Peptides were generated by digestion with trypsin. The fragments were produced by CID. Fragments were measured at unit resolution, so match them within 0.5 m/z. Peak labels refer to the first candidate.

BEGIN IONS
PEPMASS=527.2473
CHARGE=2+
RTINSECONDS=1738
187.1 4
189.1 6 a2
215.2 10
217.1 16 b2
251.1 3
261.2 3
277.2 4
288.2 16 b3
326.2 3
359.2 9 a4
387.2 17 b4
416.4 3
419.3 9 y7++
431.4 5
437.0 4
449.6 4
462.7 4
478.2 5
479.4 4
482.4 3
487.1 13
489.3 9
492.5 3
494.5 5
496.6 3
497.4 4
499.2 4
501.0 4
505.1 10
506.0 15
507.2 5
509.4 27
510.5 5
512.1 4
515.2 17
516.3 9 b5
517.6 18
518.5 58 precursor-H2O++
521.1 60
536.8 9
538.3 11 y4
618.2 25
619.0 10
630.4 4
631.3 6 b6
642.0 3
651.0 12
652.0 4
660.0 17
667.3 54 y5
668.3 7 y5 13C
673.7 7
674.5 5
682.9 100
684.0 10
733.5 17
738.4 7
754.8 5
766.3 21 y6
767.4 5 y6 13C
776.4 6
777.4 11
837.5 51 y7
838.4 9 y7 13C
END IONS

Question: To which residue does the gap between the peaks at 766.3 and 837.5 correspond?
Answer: The step is 71.2; alanine (A) has residue mass 71.0 and matches it.

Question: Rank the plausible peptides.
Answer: SEAVEDTFR
Match probability: 98%
Lower-ranked matches: -